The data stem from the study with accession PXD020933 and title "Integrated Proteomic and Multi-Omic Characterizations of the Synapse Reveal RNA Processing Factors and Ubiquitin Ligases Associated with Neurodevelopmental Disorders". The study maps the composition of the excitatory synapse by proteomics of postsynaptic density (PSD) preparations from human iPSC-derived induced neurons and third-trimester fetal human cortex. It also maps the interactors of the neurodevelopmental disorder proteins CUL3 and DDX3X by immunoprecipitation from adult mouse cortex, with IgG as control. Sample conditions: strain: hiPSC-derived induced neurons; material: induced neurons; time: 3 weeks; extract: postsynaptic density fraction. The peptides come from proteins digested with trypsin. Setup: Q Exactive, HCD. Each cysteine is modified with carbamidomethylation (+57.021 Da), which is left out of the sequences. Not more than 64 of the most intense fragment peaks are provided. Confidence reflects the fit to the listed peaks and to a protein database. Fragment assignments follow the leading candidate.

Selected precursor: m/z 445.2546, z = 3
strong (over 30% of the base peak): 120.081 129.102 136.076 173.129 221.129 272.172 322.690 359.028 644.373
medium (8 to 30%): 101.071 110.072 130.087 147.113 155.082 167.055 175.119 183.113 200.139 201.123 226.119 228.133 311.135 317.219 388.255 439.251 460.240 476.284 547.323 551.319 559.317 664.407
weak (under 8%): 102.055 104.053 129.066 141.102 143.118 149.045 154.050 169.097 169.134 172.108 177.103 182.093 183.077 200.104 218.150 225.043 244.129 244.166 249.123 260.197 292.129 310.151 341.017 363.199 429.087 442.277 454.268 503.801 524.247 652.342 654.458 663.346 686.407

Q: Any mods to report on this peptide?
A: Modifications to report: none.

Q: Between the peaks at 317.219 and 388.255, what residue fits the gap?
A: The step is 71.036; alanine (A) has residue mass 71.037 and matches it.

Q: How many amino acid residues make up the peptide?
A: Residue count: 12.

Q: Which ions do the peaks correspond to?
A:
- 101.071: a1
- 129.102: y1-H2O
- 130.087: y1-NH3
- 136.076: immonium Y
- 147.113: y1
- 172.108: a2
- 182.093: b2-H2O
- 183.077: b2-NH3
- 200.104: b2
- 260.197: y2
- 292.129: internal-YAG
- 310.151: b3-H2O
- 311.135: b3-NH3
- 317.219: y3
- 388.255: y4
- 439.251: precursor-H2O+++
- 454.268: y8++
- 503.801: y9++
- 524.247: b5-H2O
- 551.319: y5
- 559.317: y10-NH3++
- 652.342: b6-H2O
- 664.407: y6

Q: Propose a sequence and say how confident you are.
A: QAQVDKLYAGLK
Reliability: almost certain, 99%

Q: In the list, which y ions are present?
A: y1, y2, y3, y4, y5, y6, y8 and y9.